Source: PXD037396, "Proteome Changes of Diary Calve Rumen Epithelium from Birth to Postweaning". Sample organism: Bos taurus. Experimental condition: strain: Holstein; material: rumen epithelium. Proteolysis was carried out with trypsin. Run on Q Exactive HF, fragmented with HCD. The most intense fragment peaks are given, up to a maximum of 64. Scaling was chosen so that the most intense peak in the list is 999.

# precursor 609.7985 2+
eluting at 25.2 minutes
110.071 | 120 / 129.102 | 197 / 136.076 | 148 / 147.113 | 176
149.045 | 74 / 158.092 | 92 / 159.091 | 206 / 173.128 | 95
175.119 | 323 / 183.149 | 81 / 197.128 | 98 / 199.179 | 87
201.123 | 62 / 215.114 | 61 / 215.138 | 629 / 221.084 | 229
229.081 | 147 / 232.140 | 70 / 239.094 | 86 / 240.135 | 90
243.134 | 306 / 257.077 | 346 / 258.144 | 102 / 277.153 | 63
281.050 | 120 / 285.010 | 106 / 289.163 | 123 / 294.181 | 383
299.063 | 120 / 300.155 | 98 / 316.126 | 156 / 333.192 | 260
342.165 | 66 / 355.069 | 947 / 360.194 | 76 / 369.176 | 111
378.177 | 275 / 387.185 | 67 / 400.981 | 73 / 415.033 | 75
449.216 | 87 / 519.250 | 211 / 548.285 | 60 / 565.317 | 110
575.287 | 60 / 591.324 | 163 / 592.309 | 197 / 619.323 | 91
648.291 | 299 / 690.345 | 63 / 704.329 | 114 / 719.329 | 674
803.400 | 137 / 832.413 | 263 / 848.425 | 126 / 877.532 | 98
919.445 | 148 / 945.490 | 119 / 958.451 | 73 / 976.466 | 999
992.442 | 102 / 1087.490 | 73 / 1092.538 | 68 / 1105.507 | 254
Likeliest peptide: LEGSLAETENR
P(correct): 0.99
Elemental formula: C49H83N15O21
Theoretical neutral mass: 1217.5888 Da
Precursor mass error: -5.2 ppm
Share of listed intensity explained: 44%
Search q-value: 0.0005
Precursor neutral mass: 1217.582 Da
Peptide ends: one end was not made by the enzyme
Order taken from the database: T8-E9
Identified fragments: 158.092 y1-NH3, 173.128 int SL-CO, 175.119 y1, 201.123 int SL, 215.138 a2, 240.135 int GSL-H2O, 243.134 b2, 258.144 int GSL, 289.163 y2, 300.155 b3, 369.176 b4-H2O, 387.185 b4, 519.250 y4, 648.291 y5, 719.329 y6, 832.413 y7, 919.445 y8, 958.451 y9-H2O, 976.466 y9, 1087.490 y10-H2O, 1105.507 y10